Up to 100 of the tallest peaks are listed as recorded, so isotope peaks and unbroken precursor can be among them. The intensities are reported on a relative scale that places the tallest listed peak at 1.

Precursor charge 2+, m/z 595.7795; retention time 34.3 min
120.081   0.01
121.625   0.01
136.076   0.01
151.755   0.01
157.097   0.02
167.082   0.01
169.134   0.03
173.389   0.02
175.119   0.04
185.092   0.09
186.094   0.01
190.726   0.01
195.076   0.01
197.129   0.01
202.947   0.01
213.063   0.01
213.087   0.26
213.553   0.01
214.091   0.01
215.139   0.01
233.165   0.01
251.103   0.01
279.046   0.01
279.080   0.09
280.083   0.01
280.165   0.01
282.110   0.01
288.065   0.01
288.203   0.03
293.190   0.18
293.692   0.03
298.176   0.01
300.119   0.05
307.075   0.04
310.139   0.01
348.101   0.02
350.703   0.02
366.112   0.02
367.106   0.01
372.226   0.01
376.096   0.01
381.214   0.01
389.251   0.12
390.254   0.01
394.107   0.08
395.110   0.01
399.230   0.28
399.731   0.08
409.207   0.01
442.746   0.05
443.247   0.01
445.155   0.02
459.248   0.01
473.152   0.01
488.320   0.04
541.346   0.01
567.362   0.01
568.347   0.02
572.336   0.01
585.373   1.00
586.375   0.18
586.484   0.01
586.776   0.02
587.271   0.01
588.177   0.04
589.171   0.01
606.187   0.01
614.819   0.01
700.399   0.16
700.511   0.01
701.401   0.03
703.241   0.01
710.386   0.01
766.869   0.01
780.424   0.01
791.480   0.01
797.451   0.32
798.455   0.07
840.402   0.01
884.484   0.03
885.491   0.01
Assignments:
y1 175.119
y2 288.203
y3 389.251
y4 488.320
y5 585.373
y5(2+) 293.190
y6 700.399
y6(2+) 350.703
y7 797.451
y7(2+) 399.230
y8 884.484
y8(2+) 442.746
b2 307.075
b3 394.107
b5 606.187
b6 703.241
y3-17 372.226
y5-18 567.362
y5-17 568.347
y7-17 780.424
b3-18 376.096
b4-18 473.152
b5-18 588.177
a2 279.080
a3 366.112
prec-18(2+) 586.776
int. SP-28 157.097
int. SP-18 167.082
int. PV-28 169.134
int. SP 185.092
int. PV 197.129
int. PD 213.087
int. TI 215.139
int. YS 251.103
int. PVT-18 280.165
int. SPD-18 282.110
int. PVT 298.176
int. SPD 300.119
int. PDP 310.139
int. PDPV 409.207
Y immonium 136.076
int. SP 13C 186.094
int. PD 13C 214.091
a2 13C 280.083
y5(2+) 13C 293.692
y3 13C 390.254
b3 13C 395.110
y7(2+) 13C 399.731
y8(2+) 13C 443.247
y5 13C 586.375
y6 13C 701.401
y7 13C 798.455
y8 13C 885.491
Candidate: C[+39.9949]YSPDPVTIR (75%)

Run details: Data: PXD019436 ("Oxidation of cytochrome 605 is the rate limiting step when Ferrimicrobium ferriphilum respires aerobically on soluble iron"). Sample from Ferrimicrobium acidiphilum DSM 19497. Sample conditions: run type: fraction series; strain: DSM 19497; material: cells; fraction: basic reverse phase fraction 07. The protease here was trypsin. Fragmentation: HCD; instrument: Orbitrap Fusion.